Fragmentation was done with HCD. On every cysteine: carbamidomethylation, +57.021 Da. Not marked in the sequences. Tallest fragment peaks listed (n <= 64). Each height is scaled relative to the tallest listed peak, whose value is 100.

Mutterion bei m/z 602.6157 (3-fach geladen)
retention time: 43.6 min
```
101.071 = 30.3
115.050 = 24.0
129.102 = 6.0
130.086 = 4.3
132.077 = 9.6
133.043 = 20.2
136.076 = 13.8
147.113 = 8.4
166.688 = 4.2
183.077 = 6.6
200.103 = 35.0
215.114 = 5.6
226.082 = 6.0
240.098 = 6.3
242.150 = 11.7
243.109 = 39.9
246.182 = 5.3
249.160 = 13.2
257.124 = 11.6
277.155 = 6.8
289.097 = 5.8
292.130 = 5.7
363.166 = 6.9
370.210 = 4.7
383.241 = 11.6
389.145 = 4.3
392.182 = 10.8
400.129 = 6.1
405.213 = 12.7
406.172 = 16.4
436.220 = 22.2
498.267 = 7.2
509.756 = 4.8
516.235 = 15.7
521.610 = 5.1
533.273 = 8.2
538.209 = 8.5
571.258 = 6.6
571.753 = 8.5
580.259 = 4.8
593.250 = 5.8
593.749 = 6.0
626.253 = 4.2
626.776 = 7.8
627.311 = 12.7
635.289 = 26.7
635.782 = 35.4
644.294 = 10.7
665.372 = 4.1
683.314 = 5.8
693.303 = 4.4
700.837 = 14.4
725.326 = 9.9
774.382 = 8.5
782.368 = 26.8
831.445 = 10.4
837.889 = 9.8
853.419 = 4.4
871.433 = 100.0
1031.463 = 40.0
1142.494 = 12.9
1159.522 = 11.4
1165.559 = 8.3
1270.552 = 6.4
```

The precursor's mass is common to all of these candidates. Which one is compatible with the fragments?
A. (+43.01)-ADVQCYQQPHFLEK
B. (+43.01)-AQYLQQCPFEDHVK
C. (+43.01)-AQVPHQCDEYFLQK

(B)
Matched b and y ions: 3 for A, 18 for B and 4 for C.

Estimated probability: 99%
Fragment ions:
  101.071 imm(Q)
  115.050 b(1)+
  129.102 y(1)-H2O+
  130.086 y(1)-NH3+
  133.043 imm(C(cam))
  136.076 imm(Y)
  147.113 y(1)+
  215.114 a(2)+
  226.082 b(2)-NH3+
  242.150 int(LQ)
  243.109 b(2)+
  246.182 y(2)+
  249.160 int(YL-CO)
  257.124 int(QQ)
  277.155 int(YL)
  289.097 int(QC)
  292.130 int(QY)
  370.210 int(LQQ)
  383.241 y(3)+
  389.145 b(3)-NH3+
  405.213 int(QYL)
  406.172 b(3)+
  436.220 y(7)++
  498.267 y(4)+
  516.235 y(8)++
  533.273 int(QYLQ)
  571.258 y(9)-H2O++
  571.753 y(9)-NH3++
  580.259 y(9)++
  627.311 y(5)+
  635.289 y(10)-H2O++
  635.782 y(10)-NH3++
  644.294 y(10)++
  700.837 y(11)++
  725.326 int(PFEDHV)
  774.382 y(6)+
  782.368 y(12)++
  837.889 y(13)-NH3++
  853.419 y(7)-H2O+
  871.433 y(7)+
  1031.463 y(8)+
  1142.494 y(9)-NH3+
  1159.522 y(9)+
  1270.552 y(10)-NH3+